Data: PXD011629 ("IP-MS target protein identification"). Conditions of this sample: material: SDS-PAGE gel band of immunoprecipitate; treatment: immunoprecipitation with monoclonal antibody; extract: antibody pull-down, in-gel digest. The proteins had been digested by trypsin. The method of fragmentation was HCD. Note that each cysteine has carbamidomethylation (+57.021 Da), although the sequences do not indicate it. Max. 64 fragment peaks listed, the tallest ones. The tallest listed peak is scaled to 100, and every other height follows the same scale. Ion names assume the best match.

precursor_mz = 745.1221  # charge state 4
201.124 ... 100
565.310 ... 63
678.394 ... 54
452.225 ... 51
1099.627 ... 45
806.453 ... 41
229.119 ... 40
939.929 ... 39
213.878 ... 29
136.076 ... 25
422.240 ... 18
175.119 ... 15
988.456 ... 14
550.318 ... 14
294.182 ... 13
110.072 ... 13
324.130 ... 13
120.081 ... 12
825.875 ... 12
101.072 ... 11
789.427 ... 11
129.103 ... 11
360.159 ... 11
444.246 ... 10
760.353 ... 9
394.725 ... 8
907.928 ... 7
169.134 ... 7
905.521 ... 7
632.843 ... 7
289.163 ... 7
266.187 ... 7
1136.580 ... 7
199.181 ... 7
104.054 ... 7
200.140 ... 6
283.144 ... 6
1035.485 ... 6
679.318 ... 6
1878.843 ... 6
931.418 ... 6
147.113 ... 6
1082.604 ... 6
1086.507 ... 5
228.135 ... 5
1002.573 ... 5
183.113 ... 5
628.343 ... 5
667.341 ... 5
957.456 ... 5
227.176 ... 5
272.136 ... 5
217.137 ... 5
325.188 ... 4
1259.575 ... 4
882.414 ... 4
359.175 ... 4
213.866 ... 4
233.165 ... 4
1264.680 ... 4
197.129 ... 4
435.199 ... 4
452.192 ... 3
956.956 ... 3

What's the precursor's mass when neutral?
By the relation M = (m/z − 1.00728) × 4, M is 2976.459 Da.

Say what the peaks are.
175.12 = y1, 289.16 = y2, 452.23 = y3, 565.31 = y4, 678.39 = y5, 806.45 = y6, 905.52 = y7, 1002.57 = y8, 1099.63 = y9, 550.32 = y9++, 229.12 = b2, 360.16 = b3, 957.46 = b8, 882.41 = b15++, 1878.84 = b16, 939.93 = b16++, 988.46 = b17++, 1086.51 = b19++, 272.14 = y2-NH3, 435.20 = y3-NH3, 789.43 = y6-NH3, 1082.60 = y9-NH3, 931.42 = b16-NH3++, 201.12 = a2, 169.13 = PV-CO internal, 197.13 = PV internal, 199.18 = IL-CO internal, 200.14 = NI-CO internal, 227.18 = IL internal, 228.14 = NI internal, 294.18 = PPV internal, 324.13 = HAD internal, 325.19 = PVQ internal, 422.24 = PPVQ internal, 452.19 = QHAD internal, 101.07 = immonium Q, 104.05 = immonium M, 110.07 = immonium H, 136.08 = immonium Y

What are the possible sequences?
DLMLM[Oxidation]SHLQDNIQHADPPVQILYNR (high, 95%)

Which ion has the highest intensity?
Peak m/z 201.124 -> a2: the first 2 residues (DL), charge 1+, minus CO.

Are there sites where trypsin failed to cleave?
No missed sites.

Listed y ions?
y1, y2, y3, y4, y5, y6, y7, y8 and y9.

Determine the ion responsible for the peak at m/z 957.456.
That's b8 at m/z 957.456, in other words the first 8 residues (DLMLMSHL), charge 1+.